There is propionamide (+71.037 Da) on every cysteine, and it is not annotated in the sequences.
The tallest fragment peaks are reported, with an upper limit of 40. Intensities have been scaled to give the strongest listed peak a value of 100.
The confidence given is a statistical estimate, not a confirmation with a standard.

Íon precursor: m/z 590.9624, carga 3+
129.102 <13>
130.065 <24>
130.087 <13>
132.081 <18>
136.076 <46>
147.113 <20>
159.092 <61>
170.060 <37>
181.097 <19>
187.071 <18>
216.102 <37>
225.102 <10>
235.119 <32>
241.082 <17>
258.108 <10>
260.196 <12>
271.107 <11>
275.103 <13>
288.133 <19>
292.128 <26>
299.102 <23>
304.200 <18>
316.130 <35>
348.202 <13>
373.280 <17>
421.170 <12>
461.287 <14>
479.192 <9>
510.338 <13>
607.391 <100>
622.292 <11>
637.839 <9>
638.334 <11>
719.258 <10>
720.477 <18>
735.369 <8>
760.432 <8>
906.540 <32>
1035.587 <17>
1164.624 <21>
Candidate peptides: {"WEYQEEGELPHLLK": 0.99}
Modifications: none
Theoretical neutral mass: 1769.8625 Da
Mass error: +1.6 ppm
Intensity explained: 71%
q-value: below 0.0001
Fragment annotation: y1-H2O at 129.102 | y1-NH3 at 130.087 | Imm-Y at 136.076 | y1 at 147.113 | Imm-W at 159.092 | internal-EG at 187.071 | internal-PH at 235.119 | internal-QE at 258.108 | y2 at 260.196 | a2 at 288.133 | internal-YQ at 292.128 | y5²⁺ at 304.200 | b2 at 316.130 | internal-LPH at 348.202 | y3 at 373.280 | internal-EYQ at 421.170 | internal-LPHL at 461.287 | b3 at 479.192 | y4 at 510.338 | y5 at 607.391 | y11-H2O²⁺ at 637.839 | y11-NH3²⁺ at 638.334 | y6 at 720.477 | y8 at 906.540 | y9 at 1035.587 | y10 at 1164.624

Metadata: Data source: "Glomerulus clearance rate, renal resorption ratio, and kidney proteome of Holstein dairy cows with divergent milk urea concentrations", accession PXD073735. Source species: Bos taurus. Recorded for this sample: strain: German Holstein; material: kidney cortex and medulla; medium: total mixed ration, 15% crude protein. The protease used was trypsin. Run on Q Exactive HF.